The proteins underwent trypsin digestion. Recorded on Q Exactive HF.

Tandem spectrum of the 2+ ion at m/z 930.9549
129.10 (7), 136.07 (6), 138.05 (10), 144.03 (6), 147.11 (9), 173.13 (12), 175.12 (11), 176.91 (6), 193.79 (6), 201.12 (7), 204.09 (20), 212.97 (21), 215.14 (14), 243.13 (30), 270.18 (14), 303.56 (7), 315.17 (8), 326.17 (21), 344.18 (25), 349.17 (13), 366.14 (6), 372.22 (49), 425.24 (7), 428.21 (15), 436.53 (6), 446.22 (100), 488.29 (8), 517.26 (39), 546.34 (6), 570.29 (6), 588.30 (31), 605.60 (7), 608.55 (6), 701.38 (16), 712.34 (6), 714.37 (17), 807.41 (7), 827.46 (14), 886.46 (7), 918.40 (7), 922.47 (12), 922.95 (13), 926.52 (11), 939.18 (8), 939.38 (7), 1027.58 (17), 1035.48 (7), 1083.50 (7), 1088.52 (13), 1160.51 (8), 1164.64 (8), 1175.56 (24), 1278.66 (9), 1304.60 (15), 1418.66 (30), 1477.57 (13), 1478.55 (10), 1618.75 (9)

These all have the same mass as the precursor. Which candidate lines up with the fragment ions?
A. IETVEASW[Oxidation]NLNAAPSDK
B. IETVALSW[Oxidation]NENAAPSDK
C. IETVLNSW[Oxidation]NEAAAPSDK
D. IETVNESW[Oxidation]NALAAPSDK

Choice D, IETVNESW[Oxidation]NALAAPSDK.

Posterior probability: 90%
Peak annotations:
129.10: y1-H2O
147.11: y1
173.13: internal TV-CO
201.12: internal TV
215.14: a2
243.13: b2
315.17: internal TVN
326.17: b3-H2O
344.18: b3
349.17: y3
425.24: b4-H2O
428.21: y4-H2O
446.22: y4
517.26: y5
570.29: y6-H2O
588.30: y6
701.38: y7
886.46: y9
1088.52: y10
1160.51: b10
1175.56: y11
1304.60: y12
1418.66: y13
1618.75: y15